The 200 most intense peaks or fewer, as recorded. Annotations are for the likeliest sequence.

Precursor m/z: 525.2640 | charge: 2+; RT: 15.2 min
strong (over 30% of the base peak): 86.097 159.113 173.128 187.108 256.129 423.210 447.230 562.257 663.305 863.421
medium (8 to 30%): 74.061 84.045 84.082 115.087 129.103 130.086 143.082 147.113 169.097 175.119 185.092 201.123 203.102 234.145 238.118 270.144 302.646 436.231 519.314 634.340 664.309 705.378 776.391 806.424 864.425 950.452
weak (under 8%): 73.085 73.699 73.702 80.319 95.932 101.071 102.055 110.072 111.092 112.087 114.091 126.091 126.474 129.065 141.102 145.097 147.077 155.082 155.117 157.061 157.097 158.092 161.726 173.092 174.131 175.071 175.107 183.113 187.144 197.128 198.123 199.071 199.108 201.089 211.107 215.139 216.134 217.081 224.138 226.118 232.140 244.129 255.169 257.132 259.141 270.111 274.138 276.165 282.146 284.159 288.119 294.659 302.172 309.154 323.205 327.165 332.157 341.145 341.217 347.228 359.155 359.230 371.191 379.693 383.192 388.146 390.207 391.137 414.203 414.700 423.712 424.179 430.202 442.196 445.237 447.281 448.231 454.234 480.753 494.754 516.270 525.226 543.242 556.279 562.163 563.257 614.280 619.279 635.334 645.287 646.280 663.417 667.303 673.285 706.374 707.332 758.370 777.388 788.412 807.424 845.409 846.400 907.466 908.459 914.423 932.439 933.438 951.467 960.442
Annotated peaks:
imm. T	74.06
imm. L/I	86.10
imm. R-NH3	112.09
int SS-CO	147.08
int SS-H2O	157.06
y1-NH3	158.09
a2	159.11
b2-H2O	169.10
int SL-CO	173.13
int SL-CO 13C	174.13
int SS	175.07
y1	175.12
int SL-H2O	183.11
b2	187.11
int LT-CO	187.14
int LT-H2O	197.13
int TD-H2O	199.07
int SL	201.12
int LT	215.14
int TD	217.08
b3-H2O	256.13
b3-H2O 13C	257.13
y2-NH3	259.14
b3	274.14
y2	276.17
int SLT-H2O	284.16
int SLT	302.17
y6^2	332.16
y7-H2O^2	379.69
int TDGN	388.15
y3	390.21
y8-H2O^2	423.21
y8-H2O^2 13C	423.71
y4-NH3	430.20
y4	447.23
y4 13C	448.23
y5	562.26
y5 13C	563.26
y6-H2O	645.29
y6-NH3	646.28
y6	663.31
y6 13C	664.31
y7-H2O	758.37
y7	776.39
y7 13C	777.39
y8-H2O	845.41
y8-NH3	846.40
y8	863.42
y8 13C	864.43
y9-H2O	932.44
y9-H2O 13C	933.44
y9	950.45
Proposed sequence: VSSLTDGNTR
Conf.: 99%
Elemental formula: C41H72N14O18
Error: -1.4 ppm
Intensity explained: 59%
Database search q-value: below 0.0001
From protein: Programmed cell death 6 interacting protein (EmuJ_000997550, A0A068YG08)
Observed mass: 1048.513 Da
Residues whose order the peaks leave open: none

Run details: Material from Echinococcus multilocularis was analysed. Recorded for this sample: material: metacestode vesicle tissue; method: nanoLC C18, Q Exactive, data-dependent label-free. The peptides result from digestion with trypsin. How were the ions fragmented? By HCD.